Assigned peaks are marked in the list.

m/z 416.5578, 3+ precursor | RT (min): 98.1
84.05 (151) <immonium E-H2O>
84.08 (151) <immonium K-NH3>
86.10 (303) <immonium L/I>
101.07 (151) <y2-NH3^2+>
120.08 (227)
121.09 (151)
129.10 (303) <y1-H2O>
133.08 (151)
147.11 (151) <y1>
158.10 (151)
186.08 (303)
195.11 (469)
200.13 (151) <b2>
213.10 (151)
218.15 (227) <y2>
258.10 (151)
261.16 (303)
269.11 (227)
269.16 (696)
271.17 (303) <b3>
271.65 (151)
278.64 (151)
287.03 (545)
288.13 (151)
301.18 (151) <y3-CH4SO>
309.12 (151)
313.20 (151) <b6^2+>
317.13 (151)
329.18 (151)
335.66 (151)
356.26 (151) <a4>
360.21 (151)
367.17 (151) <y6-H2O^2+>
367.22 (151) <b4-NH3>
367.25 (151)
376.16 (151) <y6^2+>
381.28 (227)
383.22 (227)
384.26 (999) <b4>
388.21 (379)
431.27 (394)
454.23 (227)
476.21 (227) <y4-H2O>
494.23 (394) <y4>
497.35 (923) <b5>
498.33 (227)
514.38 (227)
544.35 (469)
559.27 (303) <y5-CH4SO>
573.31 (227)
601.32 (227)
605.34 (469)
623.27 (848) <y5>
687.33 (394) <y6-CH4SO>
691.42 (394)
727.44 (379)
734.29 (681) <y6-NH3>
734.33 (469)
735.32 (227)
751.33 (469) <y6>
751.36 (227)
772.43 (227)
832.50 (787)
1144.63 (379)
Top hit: KAALIQEEM[Oxidation]AK (confidence 99%)
Modified residues: oxidation on M9
Chemical formula: C53H94N14O18S
Calculated monoisotopic mass: 1246.6591 Da
Error: -6.0 ppm
Share of listed intensity explained: 42%
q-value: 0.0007
Neutral mass: 1246.652 Da
Residues whose order the peaks leave open: K1-A2, E8-M9

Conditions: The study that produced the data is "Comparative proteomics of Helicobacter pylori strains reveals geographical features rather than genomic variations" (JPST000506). Sample details: organism: Helicobacter pylori. Digestion was done with trypsin.